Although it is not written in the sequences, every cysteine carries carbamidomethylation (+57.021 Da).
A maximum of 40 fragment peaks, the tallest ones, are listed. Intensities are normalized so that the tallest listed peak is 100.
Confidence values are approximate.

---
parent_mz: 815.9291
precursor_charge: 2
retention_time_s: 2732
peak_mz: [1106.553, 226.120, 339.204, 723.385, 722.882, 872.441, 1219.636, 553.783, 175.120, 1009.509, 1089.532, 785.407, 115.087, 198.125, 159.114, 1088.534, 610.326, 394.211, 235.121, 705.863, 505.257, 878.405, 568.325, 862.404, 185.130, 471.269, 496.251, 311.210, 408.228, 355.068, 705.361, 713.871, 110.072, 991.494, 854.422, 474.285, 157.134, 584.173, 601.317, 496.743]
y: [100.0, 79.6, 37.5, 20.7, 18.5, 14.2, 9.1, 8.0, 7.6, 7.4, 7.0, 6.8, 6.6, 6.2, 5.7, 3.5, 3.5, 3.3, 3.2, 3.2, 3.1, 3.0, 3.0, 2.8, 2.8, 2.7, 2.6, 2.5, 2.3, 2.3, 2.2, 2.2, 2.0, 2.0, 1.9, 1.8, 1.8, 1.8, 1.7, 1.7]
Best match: SVPQLPHSSSHWLR
Assignment confidence: 99%
Mods: none | Bonds covered: 8 of 13 | From protein: Melanocyte protein PMEL (PMEL, P40967) | Residues: 626-639 | Taxon: Homo sapiens
Matched peaks:
| m/z | ion |
|---|---|
| 1106.55 | y9 |
| 226.12 | int. PQ |
| 339.20 | int. PQL |
| 723.39 | y12++ 13C |
| 722.88 | y12++ |
| 872.44 | y7 |
| 1219.64 | y10 |
| 553.78 | y9++ |
| 175.12 | y1 |
| 1009.51 | y8 |
| 1089.53 | y9-NH3 |
| 785.41 | y6 |
| 198.13 | int. PQ-CO |
| 159.11 | a2 |
| 1088.53 | y9-H2O |
| 610.33 | y10++ |
| 394.21 | b4-H2O |
| 235.12 | int. PH |
| 505.26 | y8++ |
| 496.25 | y8-H2O++ |
| 713.87 | y12-H2O++ |
| 110.07 | imm H |
| 991.49 | y8-H2O |
| 854.42 | y7-H2O |
| 474.29 | y3 |
| 601.32 | y10-H2O++ |
| 496.74 | y8-NH3++ |

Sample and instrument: The material is from Homo sapiens. Fragment ions were generated by HCD.